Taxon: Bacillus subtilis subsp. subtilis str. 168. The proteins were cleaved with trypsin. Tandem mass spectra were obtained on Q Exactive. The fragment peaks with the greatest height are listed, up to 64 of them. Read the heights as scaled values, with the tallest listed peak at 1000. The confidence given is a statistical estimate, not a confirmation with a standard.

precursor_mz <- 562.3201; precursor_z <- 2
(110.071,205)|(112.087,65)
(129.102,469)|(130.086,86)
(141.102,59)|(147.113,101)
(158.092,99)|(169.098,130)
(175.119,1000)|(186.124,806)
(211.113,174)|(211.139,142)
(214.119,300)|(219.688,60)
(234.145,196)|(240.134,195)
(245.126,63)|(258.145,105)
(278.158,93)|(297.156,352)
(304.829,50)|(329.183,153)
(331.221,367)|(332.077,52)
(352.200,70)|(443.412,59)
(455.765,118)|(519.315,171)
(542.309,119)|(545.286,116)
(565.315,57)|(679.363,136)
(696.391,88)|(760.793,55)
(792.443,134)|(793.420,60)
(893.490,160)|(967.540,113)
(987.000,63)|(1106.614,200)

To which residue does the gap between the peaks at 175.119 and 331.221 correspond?
Peak-to-peak difference 156.102; matches arginine (R), residue mass 156.101.

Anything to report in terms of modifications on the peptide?
No modifications to list.

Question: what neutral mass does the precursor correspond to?
It comes to 1122.626 Da, via (m/z − 1.00728) × 2.

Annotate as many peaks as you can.
y1 +R 175.119
y2 +R 331.221
y5 +HVE 696.391
y7^2+ +TI 455.765
b2 +NV 214.119
b5 +TIH 565.315
b7 +VE 793.420
y1-NH3 158.092
y4-NH3 542.309
y5-NH3 679.363
y6-NH3 792.443
y7-NH3 893.490
b3-H2O 297.156
a2 186.124
int TIH 352.200
imm(H) 110.071
imm(R-NH3) 112.087

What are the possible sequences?
NVTIHVERR 99%

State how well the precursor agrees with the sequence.
The theoretical value, m/z 562.3202, yields a relative error of -0.1 ppm.

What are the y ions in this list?
y1, y2, y5 and y7.

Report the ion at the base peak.
m/z 175.119 is labelled y1, which refers to the last residue (R), charge 1+.

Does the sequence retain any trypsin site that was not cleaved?
The sequence shows 1: after R8.